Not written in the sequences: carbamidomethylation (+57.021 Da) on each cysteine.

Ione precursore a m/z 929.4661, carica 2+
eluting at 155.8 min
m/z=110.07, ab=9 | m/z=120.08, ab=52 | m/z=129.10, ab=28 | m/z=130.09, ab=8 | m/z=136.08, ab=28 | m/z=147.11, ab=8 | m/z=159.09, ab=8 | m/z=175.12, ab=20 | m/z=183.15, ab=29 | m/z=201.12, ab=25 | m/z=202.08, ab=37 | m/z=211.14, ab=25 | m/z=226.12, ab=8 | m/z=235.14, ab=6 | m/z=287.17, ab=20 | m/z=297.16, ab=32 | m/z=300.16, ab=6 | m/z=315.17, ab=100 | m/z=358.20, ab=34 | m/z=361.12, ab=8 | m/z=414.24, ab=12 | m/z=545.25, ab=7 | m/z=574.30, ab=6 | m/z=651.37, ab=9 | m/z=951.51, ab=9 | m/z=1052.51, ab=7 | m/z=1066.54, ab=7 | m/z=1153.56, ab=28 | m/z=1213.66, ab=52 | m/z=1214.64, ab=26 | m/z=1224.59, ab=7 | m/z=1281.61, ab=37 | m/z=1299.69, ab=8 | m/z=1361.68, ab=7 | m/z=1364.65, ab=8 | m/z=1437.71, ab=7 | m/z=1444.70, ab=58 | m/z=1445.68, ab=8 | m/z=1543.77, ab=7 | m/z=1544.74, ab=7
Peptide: NSLVYGASDSNVYDLLK (confidence 99%)
Theoretical neutral mass: 1856.9156 Da; Matched intensity: 57%; Cleavages seen: 10 of 16; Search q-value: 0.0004; Protein match: Somatotropin (GH1, P01241); Organism: Homo sapiens; Specificity: one end was not made by the enzyme; Residues whose order the peaks leave open: N1-S2, S10-V12, Y13-L16
Ions assigned:
mz,ion
147.11,y1
651.37,y5
951.51,y8
1066.54,y9
1153.56,y10
1224.59,y11
1281.61,y12
1444.70,y13
1543.77,y14
202.08,b2
315.17,b3
414.24,b4
129.10,y1-H2O
130.09,y1-NH3
297.16,b3-H2O
287.17,a3
201.12,int SL
136.08,Imm-Y

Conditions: The sample was obtained from Homo sapiens. The sample: material: tumor tissue; clinical group: adamantinomatous craniopharyngioma. Protease for the digest: trypsin. Which instrument and fragmentation? Q Exactive Plus and HCD.